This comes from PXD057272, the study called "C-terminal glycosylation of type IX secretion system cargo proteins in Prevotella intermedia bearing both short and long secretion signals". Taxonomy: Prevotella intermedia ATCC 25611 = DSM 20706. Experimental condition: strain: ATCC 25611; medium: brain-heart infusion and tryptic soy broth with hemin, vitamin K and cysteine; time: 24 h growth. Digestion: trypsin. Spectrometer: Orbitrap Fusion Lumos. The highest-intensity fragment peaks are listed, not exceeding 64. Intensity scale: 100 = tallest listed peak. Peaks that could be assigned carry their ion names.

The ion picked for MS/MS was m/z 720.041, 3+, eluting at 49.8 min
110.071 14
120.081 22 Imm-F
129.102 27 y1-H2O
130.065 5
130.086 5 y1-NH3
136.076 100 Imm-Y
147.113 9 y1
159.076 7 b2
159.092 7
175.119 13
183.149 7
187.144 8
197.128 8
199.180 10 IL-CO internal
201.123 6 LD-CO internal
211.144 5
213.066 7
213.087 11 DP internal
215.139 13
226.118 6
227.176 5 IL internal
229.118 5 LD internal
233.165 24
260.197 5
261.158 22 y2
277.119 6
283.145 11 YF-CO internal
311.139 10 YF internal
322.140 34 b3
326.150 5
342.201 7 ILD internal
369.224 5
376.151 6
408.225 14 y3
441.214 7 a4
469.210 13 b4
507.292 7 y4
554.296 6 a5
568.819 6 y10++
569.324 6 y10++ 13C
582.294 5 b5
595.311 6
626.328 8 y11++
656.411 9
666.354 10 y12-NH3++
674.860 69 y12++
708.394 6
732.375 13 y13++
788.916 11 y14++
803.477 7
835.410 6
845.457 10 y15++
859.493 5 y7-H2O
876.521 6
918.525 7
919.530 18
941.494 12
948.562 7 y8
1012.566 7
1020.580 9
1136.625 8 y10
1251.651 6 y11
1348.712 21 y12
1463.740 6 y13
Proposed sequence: TGYFILDPDSTAEKLVFNK
P(correct): 99%
Modified residues: none; Molecular formula: C100H152N22O31; Backbone bonds with an ion: 13 of 18; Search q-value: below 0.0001; Order taken from the database: T1-G2, S10-T11, A12-L15